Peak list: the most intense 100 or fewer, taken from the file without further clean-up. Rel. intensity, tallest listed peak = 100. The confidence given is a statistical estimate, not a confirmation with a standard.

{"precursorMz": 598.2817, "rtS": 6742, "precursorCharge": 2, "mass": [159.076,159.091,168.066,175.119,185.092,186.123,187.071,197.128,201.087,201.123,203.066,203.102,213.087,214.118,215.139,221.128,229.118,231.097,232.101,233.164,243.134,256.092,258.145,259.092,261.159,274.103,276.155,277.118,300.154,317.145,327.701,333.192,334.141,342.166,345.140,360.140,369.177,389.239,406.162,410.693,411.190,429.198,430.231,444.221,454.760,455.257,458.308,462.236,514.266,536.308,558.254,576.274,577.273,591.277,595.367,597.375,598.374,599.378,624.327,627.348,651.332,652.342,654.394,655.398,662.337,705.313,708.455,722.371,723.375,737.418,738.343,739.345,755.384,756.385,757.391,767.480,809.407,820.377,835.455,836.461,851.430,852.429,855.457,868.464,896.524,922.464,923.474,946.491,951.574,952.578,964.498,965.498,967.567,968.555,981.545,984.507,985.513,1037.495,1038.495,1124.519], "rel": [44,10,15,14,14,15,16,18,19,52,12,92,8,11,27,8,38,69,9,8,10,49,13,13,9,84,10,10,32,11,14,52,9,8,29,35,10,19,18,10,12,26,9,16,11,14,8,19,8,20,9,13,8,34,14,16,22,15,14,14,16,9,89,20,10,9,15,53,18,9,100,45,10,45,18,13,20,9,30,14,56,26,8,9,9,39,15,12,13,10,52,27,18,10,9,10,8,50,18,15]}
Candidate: ASDALFEEWK (90%)
PTMs: none | Chemical formula: C55H78N12O18 | Calculated monoisotopic mass: 1194.5557 Da | Intensity explained: 34% | Bond coverage: 8 of 9 | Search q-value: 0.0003 | From protein: Uncharacterized protein (aq_199, O66578) | Protein's organism: Aquifex aeolicus | Cleavage: one end was not made by the enzyme | Residues whose order the peaks leave open: W9-K10
Labelled peaks: y5 738.34, b3 274.10, y6 851.43, y2 333.19, y8 1037.50, b3-H2O 256.09, y5 M+1 739.35, b2 159.08, y7 922.46, y4 591.28, int. DAL 300.15, b4 345.14, y6 M+1 852.43, y3 462.24, y8 M+1 1038.50, int. FEE 406.16, y3-H2O 444.22, y9 1124.52, y7 M+1 923.47, a4 317.15, imm. W 159.09

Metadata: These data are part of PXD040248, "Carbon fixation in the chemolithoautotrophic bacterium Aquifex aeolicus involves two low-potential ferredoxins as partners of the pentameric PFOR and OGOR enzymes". Sample organism: Aquifex aeolicus. Sample conditions: strain: VF5; material: cells; medium: SME mineral medium with thiosulfate under H2/CO2; time: late exponential phase; extract: total protein extract (5% SDS), S-Trap digestion. Protease used: trypsin. Instrument: Q Exactive; fragmentation: HCD.